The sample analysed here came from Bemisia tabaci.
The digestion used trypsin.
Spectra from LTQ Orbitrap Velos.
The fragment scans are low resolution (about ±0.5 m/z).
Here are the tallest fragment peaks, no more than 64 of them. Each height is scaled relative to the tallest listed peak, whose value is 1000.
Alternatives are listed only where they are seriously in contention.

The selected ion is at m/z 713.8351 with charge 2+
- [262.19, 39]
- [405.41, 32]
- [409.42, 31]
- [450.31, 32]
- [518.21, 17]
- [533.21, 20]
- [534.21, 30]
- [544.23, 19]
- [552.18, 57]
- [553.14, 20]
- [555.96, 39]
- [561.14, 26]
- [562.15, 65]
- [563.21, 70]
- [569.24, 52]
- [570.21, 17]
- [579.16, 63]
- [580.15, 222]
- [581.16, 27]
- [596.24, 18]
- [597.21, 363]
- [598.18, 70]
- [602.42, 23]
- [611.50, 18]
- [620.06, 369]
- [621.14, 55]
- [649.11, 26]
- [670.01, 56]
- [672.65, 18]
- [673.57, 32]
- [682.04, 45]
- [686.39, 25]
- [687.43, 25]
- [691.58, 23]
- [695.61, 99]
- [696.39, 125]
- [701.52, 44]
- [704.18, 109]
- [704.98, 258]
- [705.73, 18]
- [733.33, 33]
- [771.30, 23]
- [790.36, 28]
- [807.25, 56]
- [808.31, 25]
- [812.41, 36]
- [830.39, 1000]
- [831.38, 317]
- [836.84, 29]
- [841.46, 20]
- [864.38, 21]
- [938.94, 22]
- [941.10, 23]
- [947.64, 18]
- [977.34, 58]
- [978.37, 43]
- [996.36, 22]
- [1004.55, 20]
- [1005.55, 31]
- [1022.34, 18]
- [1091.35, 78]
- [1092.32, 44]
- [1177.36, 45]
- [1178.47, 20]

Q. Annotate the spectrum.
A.
  563.21 y5
  620.06 y6
  733.33 y7
  830.39 y8
  977.34 y9
  1091.35 y10
  597.21 b5
  807.25 b7
  864.38 b8
  1022.34 b10
  812.41 y8-H2O
  579.16 b5-H2O
  580.15 b5-NH3
  790.36 b7-NH3
  569.24 a5
  704.98 p-H2O 2+
  581.16 b5-NH3 13C
  598.18 b5 13C
  621.14 y6 13C
  808.31 b7 13C
  831.38 y8 13C
  978.37 y9 13C
  1092.32 y10 13C

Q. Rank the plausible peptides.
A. STM(ox)NFPIGGTTER - very strong

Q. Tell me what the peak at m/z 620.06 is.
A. The m/z 620.06 peak is y6, meaning the last 6 residues (GGTTER), charge 1+.

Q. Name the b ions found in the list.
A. b5, b7, b8 and b10.

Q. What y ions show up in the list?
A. y5, y6, y7, y8, y9 and y10.

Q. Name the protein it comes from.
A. fumarate hydratase (BEMITA_LOCUS5487, A0A7S5HFZ5), residues 66 to 78.